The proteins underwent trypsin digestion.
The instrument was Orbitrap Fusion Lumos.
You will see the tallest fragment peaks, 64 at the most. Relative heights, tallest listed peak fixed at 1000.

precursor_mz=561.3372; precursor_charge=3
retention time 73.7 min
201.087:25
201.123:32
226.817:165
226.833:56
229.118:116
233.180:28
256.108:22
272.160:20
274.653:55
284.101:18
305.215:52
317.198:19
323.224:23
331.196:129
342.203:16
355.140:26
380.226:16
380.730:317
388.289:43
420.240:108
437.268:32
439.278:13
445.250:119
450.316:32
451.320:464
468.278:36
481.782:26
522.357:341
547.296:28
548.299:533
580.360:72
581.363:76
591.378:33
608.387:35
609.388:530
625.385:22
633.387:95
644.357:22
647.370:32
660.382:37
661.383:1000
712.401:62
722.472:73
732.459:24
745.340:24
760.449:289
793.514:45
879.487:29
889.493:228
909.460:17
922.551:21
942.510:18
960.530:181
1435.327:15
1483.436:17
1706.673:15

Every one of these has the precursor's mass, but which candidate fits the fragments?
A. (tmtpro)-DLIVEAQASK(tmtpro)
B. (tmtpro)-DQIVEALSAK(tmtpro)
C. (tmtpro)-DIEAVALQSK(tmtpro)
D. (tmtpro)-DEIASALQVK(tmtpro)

Chosen: B ((tmtpro)-DQIVEALSAK(tmtpro)). Number of matched b and y ions: 3 for A, 12 for B, 2 for C and 2 for D.

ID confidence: very high
Fragment matches: 451.320: y1, 522.357: y2, 609.388: y3, 722.472: y4, 793.514: y5, 922.551: y6, 420.240: b1, 548.299: b2, 661.383: b3, 760.449: b4, 889.493: b5, 960.530: b6, 591.378: y3-H2O, 644.357: b3-NH3, 633.387: a3, 732.459: a4, 201.087: int. EA, 201.123: int. LS, 229.118: int. VE, 272.160: int. ALS, 342.203: int. IVE, 305.215: tag ion